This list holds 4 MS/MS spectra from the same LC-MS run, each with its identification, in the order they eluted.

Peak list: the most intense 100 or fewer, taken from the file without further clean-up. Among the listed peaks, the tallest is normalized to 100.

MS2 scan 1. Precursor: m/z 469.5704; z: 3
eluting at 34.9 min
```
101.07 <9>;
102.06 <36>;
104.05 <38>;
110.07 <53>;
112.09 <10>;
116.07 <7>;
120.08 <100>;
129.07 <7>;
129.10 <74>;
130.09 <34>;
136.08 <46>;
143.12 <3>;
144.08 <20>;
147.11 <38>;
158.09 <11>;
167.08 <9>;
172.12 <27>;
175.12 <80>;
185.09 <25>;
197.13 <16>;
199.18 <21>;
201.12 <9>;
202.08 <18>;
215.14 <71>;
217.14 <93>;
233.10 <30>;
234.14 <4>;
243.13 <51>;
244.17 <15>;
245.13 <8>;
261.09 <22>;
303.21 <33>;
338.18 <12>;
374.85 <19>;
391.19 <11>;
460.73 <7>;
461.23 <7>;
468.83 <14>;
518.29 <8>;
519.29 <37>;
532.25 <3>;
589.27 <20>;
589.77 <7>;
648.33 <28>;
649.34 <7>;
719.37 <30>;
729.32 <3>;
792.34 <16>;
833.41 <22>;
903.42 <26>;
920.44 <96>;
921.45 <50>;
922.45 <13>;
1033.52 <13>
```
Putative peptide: IEMISNAETDRK (99%)
Mass error: +1.6 ppm
Explained intensity: 49%
Fragment matches: 102.06 = Imm-E; 104.05 = Imm-M; 112.09 = Imm-R-NH3; 129.10 = y(1)-H2O; 130.09 = y(1)-NH3; 147.11 = y(1); 215.14 = a(2); 243.13 = b(2); 303.21 = y(2); 460.73 = y(8)++; 461.23 = y(8)++ iso1; 519.29 = y(4); 648.33 = y(5); 649.34 = y(5) iso1; 719.37 = y(6); 833.41 = y(7); 903.42 = y(8)-NH3; 920.44 = y(8); 921.45 = y(8) iso1; 922.45 = y(8) iso2; 1033.52 = y(9)

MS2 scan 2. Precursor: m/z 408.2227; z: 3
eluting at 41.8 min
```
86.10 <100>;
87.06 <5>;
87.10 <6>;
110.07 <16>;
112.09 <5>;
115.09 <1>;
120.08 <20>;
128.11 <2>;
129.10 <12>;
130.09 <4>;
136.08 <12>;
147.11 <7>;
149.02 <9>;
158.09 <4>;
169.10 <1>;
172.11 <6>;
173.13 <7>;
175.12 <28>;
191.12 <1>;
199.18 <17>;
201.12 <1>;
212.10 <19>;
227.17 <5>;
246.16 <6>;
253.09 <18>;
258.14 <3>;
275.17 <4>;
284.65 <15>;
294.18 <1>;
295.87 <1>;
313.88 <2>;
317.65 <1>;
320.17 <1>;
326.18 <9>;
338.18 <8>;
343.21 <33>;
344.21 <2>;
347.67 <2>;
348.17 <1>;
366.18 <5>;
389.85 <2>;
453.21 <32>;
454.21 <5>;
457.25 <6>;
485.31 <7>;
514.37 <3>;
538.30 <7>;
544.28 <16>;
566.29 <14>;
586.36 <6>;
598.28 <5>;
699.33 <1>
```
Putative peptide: SLHDIISNPAR (99%)
Mass error: -0.3 ppm
Explained intensity: 76%
Fragment matches: 86.10 = Imm-L/I; 87.06 = Imm-N; 87.10 = Imm-L/I iso1; 110.07 = Imm-H; 112.09 = Imm-R-NH3; 158.09 = y(1)-NH3; 169.10 = internal PA; 172.11 = y(3)++; 173.13 = a(2); 175.12 = y(1); 199.18 = internal II-CO; 201.12 = b(2); 212.10 = internal NP; 227.17 = internal II; 246.16 = y(2); 253.09 = internal HD; 320.17 = b(3)-H2O; 326.18 = y(3)-NH3; 338.18 = b(3); 343.21 = y(3); 344.21 = y(3) iso1; 366.18 = internal LHD; 453.21 = b(4); 454.21 = b(4) iso1; 457.25 = y(4); 538.30 = a(5); 544.28 = y(5); 566.29 = b(5)

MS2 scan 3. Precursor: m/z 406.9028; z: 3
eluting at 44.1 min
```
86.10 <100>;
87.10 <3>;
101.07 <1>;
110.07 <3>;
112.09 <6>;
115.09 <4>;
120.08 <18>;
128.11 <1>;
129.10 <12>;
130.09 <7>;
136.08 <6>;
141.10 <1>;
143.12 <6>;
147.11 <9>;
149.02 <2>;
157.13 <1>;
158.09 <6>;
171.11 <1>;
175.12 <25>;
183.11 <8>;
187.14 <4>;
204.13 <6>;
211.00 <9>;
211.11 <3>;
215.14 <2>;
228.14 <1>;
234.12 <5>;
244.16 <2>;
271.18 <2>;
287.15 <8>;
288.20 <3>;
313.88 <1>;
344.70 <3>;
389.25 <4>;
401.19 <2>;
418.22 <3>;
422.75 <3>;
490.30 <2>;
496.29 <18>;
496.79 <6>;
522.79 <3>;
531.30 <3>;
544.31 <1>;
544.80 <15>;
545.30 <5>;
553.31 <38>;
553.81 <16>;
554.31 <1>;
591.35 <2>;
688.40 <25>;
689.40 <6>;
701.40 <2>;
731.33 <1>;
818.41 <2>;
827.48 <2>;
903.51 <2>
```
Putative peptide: LNFRPTTTLR (99%)
Mass error: -1.2 ppm
Explained intensity: 76%
Fragment matches: 86.10 = Imm-L/I; 87.10 = Imm-L/I iso1; 112.09 = Imm-R-NH3; 120.08 = Imm-F; 158.09 = y(1)-NH3; 175.12 = y(1); 187.14 = internal TL-CO; 211.11 = b(2)-NH3; 215.14 = internal TL; 228.14 = b(2); 271.18 = y(2)-NH3; 288.20 = y(2); 344.70 = y(6)++; 389.25 = y(3); 418.22 = internal NFR; 422.75 = y(7)++; 490.30 = y(4); 496.29 = y(8)++; 496.79 = y(8)++ iso1; 522.79 = b(9)++; 544.31 = y(9)-H2O++; 544.80 = y(9)-NH3++; 545.30 = y(9)-NH3++ iso1; 553.31 = y(9)++; 553.81 = y(9)++ iso1; 554.31 = y(9)++ iso2; 591.35 = y(5); 688.40 = y(6); 689.40 = y(6) iso1; 827.48 = y(7)-NH3

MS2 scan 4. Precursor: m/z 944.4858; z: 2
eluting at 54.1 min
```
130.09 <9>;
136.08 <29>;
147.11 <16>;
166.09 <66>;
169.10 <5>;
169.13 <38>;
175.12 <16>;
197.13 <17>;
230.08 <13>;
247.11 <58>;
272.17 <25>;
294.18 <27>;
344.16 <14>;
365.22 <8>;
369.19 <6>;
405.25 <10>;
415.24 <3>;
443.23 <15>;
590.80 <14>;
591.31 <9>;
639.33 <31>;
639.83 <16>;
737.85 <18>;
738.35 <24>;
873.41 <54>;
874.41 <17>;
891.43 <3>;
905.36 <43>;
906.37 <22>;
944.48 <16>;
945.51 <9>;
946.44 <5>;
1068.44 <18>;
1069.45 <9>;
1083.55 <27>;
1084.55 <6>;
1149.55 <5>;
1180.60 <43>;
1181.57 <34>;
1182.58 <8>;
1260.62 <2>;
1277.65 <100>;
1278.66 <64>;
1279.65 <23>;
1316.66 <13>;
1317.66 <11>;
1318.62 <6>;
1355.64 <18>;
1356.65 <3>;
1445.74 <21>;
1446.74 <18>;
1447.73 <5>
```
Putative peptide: VM[Oxidation]PVPAPPPLPSAGNEGNK (90%)
Mass error: +0.5 ppm
Explained intensity: 61%
Fragment matches: 130.09 = y(1)-NH3; 147.11 = y(1); 169.10 = internal PA; 169.13 = internal PV-CO; 197.13 = internal PV; 247.11 = b(2); 294.18 = internal PVP; 344.16 = b(3); 365.22 = internal PVPA; 405.25 = internal PPPL; 415.24 = a(4); 443.23 = b(4); 590.80 = y(12)++; 591.31 = y(12)++ iso1; 639.33 = y(13)++; 639.83 = y(13)++ iso1; 873.41 = y(9); 874.41 = y(9) iso1; 1083.55 = y(11); 1084.55 = y(11) iso1; 1180.60 = y(12); 1260.62 = y(13)-NH3; 1277.65 = y(13); 1278.66 = y(13) iso1; 1279.65 = y(13) iso2; 1445.74 = y(15); 1446.74 = y(15) iso1

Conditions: Species sampled: Arabidopsis thaliana. Conditions of this sample: strain: Col-0; material: roots; treatment: naphthyl acetic acid; dose: 5 µM; time: 3 days after treatment (17 days growth); medium: 0.3x Murashige and Skoog, 1% sucrose, liquid; extract: anti-GFP co-immunoprecipitation of crosslinked microsomes. Protein digestion was performed with trypsin. Instrument | Q Exactive.